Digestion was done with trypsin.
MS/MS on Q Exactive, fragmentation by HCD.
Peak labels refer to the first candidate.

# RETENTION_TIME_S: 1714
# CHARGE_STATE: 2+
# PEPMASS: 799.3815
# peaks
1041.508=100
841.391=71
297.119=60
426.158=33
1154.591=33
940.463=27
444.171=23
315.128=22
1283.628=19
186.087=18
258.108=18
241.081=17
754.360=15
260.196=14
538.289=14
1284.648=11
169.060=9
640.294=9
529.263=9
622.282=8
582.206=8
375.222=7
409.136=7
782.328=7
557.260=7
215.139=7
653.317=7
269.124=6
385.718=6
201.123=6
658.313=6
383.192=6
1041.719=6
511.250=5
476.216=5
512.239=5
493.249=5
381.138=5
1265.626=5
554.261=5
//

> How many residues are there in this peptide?
14 amino acid residues.

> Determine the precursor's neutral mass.
1596.748 Da, found by subtracting 1.00728 from the m/z and multiplying the difference by 2.

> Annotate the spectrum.
260.196 y_2 +LK
375.222 y_3 +D
538.289 y_4 +Y
653.317 y_5 +D
754.360 y_6 +T
841.391 y_7 +S
940.463 y_8 +V
1041.508 y_9 +T
1154.591 y_10 +I
1283.628 y_11 +E
315.128 b_3 +EGQ
444.171 b_4 +E
557.260 b_5 +I
658.313 b_6 +T
1265.626 y_11-H2O
169.060 b_2-H2O
297.119 b_3-H2O
426.158 b_4-H2O
640.294 b_6-H2O
529.263 a_5
186.087 internal GQ
201.123 internal TV
215.139 internal IT
258.108 internal QE

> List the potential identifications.
EGQEITVSTDYDLK
Reliability: 99%
Lower-ranked matches: none found

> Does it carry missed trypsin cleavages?
Zero missed sites.

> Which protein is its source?
Pyruvate kinase (LOC104225052, A0A1U7WKB6, Nicotiana sylvestris), residues 105 to 118; the same sequence is also encoded elsewhere (other genes: 2).

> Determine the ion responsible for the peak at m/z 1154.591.
For m/z 1154.591, the assignment is y_10: the last 10 residues (ITVSTDYDLK), charge 1+.

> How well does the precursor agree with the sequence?
The theoretical m/z is 799.3832, which gives an error of -2.2 ppm.